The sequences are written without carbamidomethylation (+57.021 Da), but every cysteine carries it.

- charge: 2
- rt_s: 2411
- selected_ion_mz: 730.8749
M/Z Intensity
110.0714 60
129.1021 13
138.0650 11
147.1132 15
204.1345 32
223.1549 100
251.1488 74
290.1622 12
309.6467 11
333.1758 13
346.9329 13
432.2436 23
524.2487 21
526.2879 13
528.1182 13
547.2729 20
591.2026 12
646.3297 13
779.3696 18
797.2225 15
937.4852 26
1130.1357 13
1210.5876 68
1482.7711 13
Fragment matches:
| m/z | ion |
|---|---|
| 147.11 | y1+ +K |
| 204.13 | y2+ +G |
| 333.18 | y3+ +E |
| 432.24 | y4+ +V |
| 547.27 | y5+ +D |
| 646.33 | y6+ +V |
| 937.49 | y8+ +YK |
| 1210.59 | y11+ +GTD |
| 251.15 | b2+ +HI |
| 524.25 | b5+ +GTD |
| 129.10 | y1-H2O+ |
| 290.16 | b3-H2O+ |
| 223.15 | a2+ |
| 110.07 | imm(H) |
Peptide matches:
1) HIGTDYKVDVEGK | very strong, 99%
PTMs: none
Explained intensity: 79%
Backbone bonds with an ion: 8 of 12
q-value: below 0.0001
Protein match: Chaperone protein DnaK (dnaK, A0ABN3ZBE7)
Location: 70-82
Species: Bacillus atrophaeus
Neutral mass: 1459.735 Da
Order taken from the database: H1-I2, G3-D5, Y6-K7

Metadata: This one is from Bacillus atrophaeus ATCC 9372. Recorded for this sample: strain: ATCC 9372; material: spores; extract: SDS-PAGE single band, trypsin digest. Peptides were produced with trypsin as the protease. The mass spectrometer used for acquisition was Q Exactive HF.